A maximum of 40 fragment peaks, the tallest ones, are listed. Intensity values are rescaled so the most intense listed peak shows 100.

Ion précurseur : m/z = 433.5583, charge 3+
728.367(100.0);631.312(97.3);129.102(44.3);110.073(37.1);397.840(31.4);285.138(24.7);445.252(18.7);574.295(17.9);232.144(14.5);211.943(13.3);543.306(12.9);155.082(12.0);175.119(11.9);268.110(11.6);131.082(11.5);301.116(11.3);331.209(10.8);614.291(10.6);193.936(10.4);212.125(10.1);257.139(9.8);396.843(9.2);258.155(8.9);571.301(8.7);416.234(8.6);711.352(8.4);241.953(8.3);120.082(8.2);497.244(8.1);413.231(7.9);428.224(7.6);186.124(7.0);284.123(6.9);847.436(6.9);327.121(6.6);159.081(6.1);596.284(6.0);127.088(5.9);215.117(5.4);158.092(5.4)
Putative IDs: {"GTKFHPGENVGR": "very high"}
PTMs: none; Matched intensity: 66%; Bond coverage: 7 of 11; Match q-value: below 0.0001; Organism: Corynebacterium glutamicum; Measured neutral mass: 1297.653 Da; Order taken from the database: G1-H5
Explained peaks: 175.119 = y1, 232.144 = y2, 331.209 = y3, 445.252 = y4, 574.295 = y5, 631.312 = y6, 728.367 = y7, 571.301 = b5, 158.092 = y1-NH3, 215.117 = y2-NH3, 428.224 = y4-NH3, 614.291 = y6-NH3, 711.352 = y7-NH3, 416.234 = b4-H2O, 131.082 = a2, 543.306 = a5, 127.088 = internal PG-CO, 155.082 = internal PG, 284.123 = internal PGE, 301.116 = internal GEN, 413.231 = internal KFH, 110.073 = imm H, 120.082 = imm F

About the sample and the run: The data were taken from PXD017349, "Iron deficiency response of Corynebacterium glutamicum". The sample comes from Corynebacterium glutamicum ATCC 13032. Sample conditions: strain: ATCC 13032; genotype: wild type; material: cells; medium: glucose minimal medium; time: late exponential phase; treatment: regular iron; dose: 36 µM iron. The protein sample was treated with trypsin for digestion. Which instrument? TripleTOF 6600.